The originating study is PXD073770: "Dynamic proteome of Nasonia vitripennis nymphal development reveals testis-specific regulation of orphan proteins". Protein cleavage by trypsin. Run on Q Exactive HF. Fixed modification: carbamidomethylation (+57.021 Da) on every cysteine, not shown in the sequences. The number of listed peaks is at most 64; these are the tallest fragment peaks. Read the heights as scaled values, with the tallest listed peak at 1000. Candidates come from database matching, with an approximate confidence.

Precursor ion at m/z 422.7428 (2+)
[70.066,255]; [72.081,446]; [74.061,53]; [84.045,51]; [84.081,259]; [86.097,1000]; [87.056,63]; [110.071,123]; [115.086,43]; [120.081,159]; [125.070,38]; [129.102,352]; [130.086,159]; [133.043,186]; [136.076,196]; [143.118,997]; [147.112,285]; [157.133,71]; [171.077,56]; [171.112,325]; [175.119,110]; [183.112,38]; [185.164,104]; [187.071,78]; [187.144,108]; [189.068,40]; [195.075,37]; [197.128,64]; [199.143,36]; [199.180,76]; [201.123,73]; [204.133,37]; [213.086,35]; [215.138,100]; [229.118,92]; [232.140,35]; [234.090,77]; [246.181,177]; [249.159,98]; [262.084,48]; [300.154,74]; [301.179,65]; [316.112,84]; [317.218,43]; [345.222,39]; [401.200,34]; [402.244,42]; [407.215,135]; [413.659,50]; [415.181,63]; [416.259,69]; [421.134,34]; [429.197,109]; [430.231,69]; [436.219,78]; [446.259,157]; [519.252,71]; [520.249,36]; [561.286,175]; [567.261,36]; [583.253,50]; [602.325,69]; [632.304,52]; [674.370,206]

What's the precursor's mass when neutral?
843.471 Da, from (m/z − 1.00728) × 2.

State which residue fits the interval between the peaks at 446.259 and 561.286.
gap=115.027; residue=aspartate (D); residue mass=115.027

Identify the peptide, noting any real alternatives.
AVIDAEVK, very strong

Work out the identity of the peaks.
  86.097 imm L/I
  143.118 a2
  72.081 imm V
  129.102 y1-H2O
  171.112 b2
  147.112 y1
  84.081 imm K-NH3
  674.370 y6
  246.181 y2
  561.286 y5
  130.086 y1-NH3
  446.259 y4
  429.197 int. IDAE
  229.118 int. ID
  316.112 int. DAE
  187.071 int. DA
  300.154 int. IDA
  201.123 int. ID-CO
  415.181 int. DAEV
  84.045 imm E-H2O

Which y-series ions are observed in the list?
y1, y2, y4, y5 and y6.

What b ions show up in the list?
b2.

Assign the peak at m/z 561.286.
mz=561.286; ion=y5; description=the last 5 residues (DAEVK), charge 1+